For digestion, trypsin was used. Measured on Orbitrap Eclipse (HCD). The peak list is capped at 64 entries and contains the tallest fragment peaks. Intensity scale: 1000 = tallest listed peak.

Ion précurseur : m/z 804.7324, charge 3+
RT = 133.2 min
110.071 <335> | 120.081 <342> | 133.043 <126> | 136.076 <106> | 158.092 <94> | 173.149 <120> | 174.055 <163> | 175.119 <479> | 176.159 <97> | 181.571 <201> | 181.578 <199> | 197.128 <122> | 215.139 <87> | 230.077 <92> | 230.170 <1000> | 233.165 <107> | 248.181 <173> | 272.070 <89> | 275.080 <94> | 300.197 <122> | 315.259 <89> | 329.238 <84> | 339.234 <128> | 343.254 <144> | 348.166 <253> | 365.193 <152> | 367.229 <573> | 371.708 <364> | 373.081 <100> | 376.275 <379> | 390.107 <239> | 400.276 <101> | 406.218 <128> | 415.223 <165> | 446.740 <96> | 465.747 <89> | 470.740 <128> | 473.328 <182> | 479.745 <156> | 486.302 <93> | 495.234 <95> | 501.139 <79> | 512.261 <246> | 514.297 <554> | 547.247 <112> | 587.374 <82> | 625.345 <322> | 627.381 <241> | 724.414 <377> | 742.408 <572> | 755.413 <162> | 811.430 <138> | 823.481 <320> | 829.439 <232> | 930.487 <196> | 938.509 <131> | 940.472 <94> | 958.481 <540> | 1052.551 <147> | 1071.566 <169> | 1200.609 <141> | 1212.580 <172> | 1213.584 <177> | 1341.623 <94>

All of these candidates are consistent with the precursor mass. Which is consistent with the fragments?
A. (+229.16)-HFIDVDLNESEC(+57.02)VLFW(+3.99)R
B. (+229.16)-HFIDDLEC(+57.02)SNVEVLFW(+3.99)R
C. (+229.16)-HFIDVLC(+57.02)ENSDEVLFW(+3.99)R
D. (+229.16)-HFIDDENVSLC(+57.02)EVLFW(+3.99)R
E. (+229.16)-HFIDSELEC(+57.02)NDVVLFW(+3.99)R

Choose E, (+229.16)-HFIDSELEC(+57.02)NDVVLFW(+3.99)R. Count the b and y ions that match: 10 for A, 10 for B, 10 for C, 11 for D and 21 for E.

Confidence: 90%
Fragment matches:
175.119  y1+
365.193  y2+
512.261  y3+
625.345  y4+
724.414  y5+
823.481  y6+
938.509  y7+
1052.551  y8+
1212.580  y9+
1341.623  y10+
367.229  b1+
514.297  b2+
627.381  b3+
742.408  b4+
371.708  b4++
829.439  b5+
415.223  b5++
958.481  b6+
479.745  b6++
1071.566  b7+
1200.609  b8+
158.092  y1-NH3+
348.166  y2-NH3+
495.234  y3-NH3+
811.430  b5-H2O+
406.218  b5-H2O++
940.472  b6-H2O+
470.740  b6-H2O++
339.234  a1+
486.302  a2+
930.487  a6+
230.077  internal-ND
275.080  internal-C(+57.02)N
390.107  internal-C(+57.02)ND
110.071  H immonium
120.081  F immonium
133.043  C(cam) immonium
230.170  whole tag
1213.584  y9+ M+1